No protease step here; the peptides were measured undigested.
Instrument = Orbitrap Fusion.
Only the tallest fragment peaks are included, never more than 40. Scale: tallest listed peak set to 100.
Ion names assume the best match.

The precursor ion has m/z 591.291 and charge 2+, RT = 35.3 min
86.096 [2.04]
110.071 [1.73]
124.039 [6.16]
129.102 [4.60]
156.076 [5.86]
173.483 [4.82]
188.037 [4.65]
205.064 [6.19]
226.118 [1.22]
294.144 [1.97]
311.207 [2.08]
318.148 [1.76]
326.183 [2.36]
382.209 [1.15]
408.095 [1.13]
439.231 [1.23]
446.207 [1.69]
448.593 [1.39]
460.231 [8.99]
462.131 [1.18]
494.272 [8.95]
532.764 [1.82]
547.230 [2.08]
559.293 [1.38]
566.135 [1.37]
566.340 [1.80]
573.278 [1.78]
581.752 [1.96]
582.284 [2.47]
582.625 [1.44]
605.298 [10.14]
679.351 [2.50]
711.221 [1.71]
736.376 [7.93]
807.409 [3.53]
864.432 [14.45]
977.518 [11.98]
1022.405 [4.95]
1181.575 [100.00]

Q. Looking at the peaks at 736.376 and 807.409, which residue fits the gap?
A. That is a gap of 71.033, so it matches alanine (A) (residue mass 71.037).

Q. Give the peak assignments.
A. L/I immonium = 86.10, H immonium = 110.07, y1 = 156.08, b2 = 205.06, PAG internal = 226.12, b3 = 318.15, y3 = 326.18, b5-CH4SO = 382.21, b6-CH4SO = 439.23, b5 = 446.21, y5 = 494.27, parent-CH4SO^2 = 559.29, parent-H2O^2 = 582.28, y6-NH3 = 605.30, y7 = 679.35, y8 = 736.38, y9 = 807.41, y10 = 864.43, y11 = 977.52, parent = 1181.58

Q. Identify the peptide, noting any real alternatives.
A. GM[Oxidation]LGAGGQPAGLH
Assignment confidence: 99%
Next best: none in contention

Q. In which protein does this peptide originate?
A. POU domain, class 3, transcription factor 2 (POU3F2, P20265), residues 199 to 211.

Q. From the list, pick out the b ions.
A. b2, b3 and b5.